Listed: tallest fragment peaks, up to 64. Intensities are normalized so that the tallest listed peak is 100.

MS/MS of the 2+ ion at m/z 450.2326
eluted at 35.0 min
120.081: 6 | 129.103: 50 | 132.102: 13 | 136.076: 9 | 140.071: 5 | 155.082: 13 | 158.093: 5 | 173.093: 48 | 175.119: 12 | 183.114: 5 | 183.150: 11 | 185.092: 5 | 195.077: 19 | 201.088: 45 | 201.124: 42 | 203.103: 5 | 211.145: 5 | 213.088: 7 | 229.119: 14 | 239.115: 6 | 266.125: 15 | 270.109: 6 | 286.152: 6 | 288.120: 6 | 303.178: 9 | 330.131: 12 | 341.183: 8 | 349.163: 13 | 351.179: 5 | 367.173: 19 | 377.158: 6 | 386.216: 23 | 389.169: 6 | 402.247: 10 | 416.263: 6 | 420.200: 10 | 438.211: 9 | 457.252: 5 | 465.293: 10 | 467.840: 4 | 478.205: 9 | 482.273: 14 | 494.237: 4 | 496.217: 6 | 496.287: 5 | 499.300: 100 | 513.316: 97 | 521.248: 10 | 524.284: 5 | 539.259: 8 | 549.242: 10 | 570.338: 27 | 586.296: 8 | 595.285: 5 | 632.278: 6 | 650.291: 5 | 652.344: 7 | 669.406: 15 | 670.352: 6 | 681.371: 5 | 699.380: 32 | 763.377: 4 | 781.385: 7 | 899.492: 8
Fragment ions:
| m/z | ion |
|---|---|
| 132.10 | y1 |
| 402.25 | y4 |
| 499.30 | y5 |
| 570.34 | y6 |
| 699.38 | y7 |
| 201.09 | b2 |
| 330.13 | b3 |
| 482.27 | y5-NH3 |
| 681.37 | y7-H2O |
| 173.09 | a2 |
Proposed peptide: AEEAPGGRL
ID confidence: secure
Could also be: -
Mods: none | Molecular formula: C37H62N12O14 | Error: -0.2 ppm | Cleavages seen: 5 of 8 | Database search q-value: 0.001 | Taxon: Homo sapiens

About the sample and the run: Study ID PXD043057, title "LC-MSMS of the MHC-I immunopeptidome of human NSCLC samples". The sample originates from Homo sapiens. Proteogenomic study of the MHC class I immunopeptidome of primary non-small cell lung cancer tumors, using sample-specific RNA-seq databases to identify MHC I-associated peptides and classify them as mutated or unmutated tumor antigens. All runs are tumor samples from individual patients, some injected twice, with no treatment or control groups. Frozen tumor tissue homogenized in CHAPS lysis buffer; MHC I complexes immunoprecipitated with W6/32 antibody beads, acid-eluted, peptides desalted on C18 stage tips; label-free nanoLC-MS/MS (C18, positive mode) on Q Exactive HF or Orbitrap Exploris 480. Recorded for this sample: material: lung tumor tissue; clinical group: non-small cell lung carcinoma; extract: MHC class I immunoprecipitation (W6/32), eluted peptides. The peptides were measured without protease digestion.